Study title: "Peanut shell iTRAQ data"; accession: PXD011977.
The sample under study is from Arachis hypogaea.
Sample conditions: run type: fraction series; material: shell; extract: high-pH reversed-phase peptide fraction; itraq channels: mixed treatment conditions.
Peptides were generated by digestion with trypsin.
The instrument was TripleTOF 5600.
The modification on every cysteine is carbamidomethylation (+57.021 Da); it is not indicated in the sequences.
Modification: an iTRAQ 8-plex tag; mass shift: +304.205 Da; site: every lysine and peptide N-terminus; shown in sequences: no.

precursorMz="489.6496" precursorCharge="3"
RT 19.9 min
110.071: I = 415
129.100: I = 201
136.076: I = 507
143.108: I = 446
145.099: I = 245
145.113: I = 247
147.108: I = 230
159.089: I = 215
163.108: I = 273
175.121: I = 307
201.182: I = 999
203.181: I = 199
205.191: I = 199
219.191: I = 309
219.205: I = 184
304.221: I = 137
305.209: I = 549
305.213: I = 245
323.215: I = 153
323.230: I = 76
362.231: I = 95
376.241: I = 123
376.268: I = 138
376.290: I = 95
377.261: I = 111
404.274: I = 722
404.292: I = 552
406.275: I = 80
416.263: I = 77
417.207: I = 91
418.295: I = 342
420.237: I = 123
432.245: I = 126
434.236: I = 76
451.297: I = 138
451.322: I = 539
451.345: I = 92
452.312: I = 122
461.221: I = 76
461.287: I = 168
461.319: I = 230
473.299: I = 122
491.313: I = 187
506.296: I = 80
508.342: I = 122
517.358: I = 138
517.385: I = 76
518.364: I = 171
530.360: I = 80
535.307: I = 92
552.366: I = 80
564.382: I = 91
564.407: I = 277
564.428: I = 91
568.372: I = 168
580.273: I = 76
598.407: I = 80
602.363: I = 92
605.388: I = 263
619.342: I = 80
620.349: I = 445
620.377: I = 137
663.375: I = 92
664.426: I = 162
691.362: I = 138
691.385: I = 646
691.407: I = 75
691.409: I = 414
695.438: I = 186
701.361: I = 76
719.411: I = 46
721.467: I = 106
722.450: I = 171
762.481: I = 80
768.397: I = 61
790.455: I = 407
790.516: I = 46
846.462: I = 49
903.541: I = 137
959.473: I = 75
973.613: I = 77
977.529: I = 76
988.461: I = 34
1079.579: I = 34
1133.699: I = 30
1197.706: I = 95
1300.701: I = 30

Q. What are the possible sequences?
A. VSEAVILK - 99%

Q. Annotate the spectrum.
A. 305.209 [tag ion] | 376.290 [a1] | 404.274 [b1] | 451.322 [y1] | 473.299 [b2-H2O] | 491.313 [b2] | 564.407 [y2] | 602.363 [b3-H2O] | 620.349 [b3] | 691.385 [b4] | 790.455 [b5] | 903.541 [b6]

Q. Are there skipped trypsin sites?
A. Zero.